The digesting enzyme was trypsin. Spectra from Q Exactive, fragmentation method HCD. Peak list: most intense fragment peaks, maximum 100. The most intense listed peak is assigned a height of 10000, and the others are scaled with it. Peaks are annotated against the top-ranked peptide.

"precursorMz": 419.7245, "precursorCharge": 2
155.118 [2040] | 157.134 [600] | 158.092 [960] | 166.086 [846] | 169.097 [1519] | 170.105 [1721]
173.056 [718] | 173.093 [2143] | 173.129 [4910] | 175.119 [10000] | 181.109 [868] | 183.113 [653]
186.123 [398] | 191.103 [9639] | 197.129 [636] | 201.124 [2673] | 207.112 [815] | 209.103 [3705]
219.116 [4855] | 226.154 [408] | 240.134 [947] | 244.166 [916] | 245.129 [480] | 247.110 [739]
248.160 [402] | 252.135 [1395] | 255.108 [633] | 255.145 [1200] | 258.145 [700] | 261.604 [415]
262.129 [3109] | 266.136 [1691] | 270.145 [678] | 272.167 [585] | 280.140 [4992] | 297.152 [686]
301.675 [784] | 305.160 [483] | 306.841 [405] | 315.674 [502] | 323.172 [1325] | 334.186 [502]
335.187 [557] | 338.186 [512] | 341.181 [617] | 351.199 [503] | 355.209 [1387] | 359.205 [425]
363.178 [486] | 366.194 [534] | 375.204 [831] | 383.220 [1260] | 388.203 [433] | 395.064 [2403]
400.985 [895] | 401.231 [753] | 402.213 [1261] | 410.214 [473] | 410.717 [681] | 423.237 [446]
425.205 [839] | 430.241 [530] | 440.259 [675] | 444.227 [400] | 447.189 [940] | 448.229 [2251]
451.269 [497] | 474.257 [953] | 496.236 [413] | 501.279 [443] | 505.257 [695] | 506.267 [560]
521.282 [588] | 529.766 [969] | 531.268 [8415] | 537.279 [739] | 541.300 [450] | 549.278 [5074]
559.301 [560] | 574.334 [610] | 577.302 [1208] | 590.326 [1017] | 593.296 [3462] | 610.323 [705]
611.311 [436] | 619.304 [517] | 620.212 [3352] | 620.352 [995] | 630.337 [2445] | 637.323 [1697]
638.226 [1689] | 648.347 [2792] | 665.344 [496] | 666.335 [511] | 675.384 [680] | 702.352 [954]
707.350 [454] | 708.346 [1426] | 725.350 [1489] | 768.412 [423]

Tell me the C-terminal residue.
Alanine [A].

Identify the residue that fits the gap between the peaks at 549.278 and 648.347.
A difference of 99.069 is observed; it matches valine (V), residue mass 99.068.

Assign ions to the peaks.
173.09 = y2-H2O, 181.11 = a2, 191.10 = y2, 209.10 = b2, 240.13 = int(AAP), 252.14 = int(PAT-H2O), 262.13 = b3-H2O, 266.14 = b6-H2O 2+, 270.15 = int(PAT), 280.14 = b3, 315.67 = b7-H2O 2+, 341.18 = int(APAT), 366.19 = b8-H2O 2+, 375.20 = b8 2+, 410.72 = p-H2O 2+, 448.23 = b5, 521.28 = a6, 531.27 = b6-H2O, 541.30 = y6-H2O, 549.28 = b6, 620.35 = a7, 648.35 = b7

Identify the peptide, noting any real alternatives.
HAAPATVTA
Probability correct: 99%

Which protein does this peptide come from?
Thioredoxin H-type 1 (P29449, Nicotiana tabacum), residues 118 to 126; it is shared, with other genes numbering 2.

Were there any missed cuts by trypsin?
Zero missed sites.

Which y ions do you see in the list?
y2.